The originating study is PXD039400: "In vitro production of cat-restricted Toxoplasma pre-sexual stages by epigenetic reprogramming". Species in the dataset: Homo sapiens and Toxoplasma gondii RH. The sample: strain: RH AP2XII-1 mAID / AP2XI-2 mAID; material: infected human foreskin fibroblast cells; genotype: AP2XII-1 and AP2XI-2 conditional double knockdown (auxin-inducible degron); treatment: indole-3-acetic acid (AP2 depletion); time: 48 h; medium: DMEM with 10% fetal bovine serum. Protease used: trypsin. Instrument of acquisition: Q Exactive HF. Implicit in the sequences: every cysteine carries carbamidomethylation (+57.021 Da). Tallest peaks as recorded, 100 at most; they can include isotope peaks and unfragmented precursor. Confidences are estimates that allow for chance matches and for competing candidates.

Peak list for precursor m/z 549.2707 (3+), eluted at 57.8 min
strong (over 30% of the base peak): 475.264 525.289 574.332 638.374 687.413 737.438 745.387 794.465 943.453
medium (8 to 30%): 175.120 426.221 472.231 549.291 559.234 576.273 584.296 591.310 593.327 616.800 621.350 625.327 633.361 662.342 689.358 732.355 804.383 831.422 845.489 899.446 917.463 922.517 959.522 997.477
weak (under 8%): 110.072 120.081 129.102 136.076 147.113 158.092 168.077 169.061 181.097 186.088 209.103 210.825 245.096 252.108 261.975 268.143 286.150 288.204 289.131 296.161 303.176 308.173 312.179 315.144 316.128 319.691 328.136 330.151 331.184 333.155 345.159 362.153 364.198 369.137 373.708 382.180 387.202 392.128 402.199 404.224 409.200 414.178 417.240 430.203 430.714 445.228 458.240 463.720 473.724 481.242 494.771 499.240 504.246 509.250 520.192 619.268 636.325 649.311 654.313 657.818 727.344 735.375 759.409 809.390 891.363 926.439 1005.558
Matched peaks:
| m/z | ion |
|---|---|
| 175.12 | y(1) +R |
| 312.18 | y(2) +H |
| 426.22 | y(3) +N |
| 525.29 | y(4) +V |
| 638.37 | y(5) +L |
| 319.69 | y(5)++ |
| 737.44 | y(6) +V |
| 794.47 | y(7) +G |
| 922.52 | y(8) +Q |
| 186.09 | b(2) +QG |
| 333.16 | b(3) +F |
| 430.20 | b(4) +P |
| 409.20 | y(3)-NH3 |
| 621.35 | y(5)-NH3 |
| 1005.56 | y(9)-CH4SO |
| 168.08 | b(2)-H2O |
| 169.06 | b(2)-NH3 |
| 315.14 | b(3)-H2O |
| 316.13 | b(3)-NH3 |
| 559.23 | b(5)-H2O |
| 891.36 | b(8)-H2O |
| 727.34 | b(13)-H2O++ |
| 158.09 | a(2) |
| 520.19 | int(PM[Oxidation]M[Oxidation]Q) |
| 110.07 | H immonium |
| 120.08 | F immonium |
Putative peptide: QGFPM[Oxidation]M[Oxidation]QGVLVNHR
Probability: 99%
Mass error: +2.3 ppm; Intensity explained: 38%; Backbone bonds with an ion: 11 of 13; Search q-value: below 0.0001; From protein: 40S ribosomal protein S6 (BN1205_008650, B9PVR5); Protein positions: 59-72; Taxon: Toxoplasma gondii; Measured neutral mass: 1644.790 Da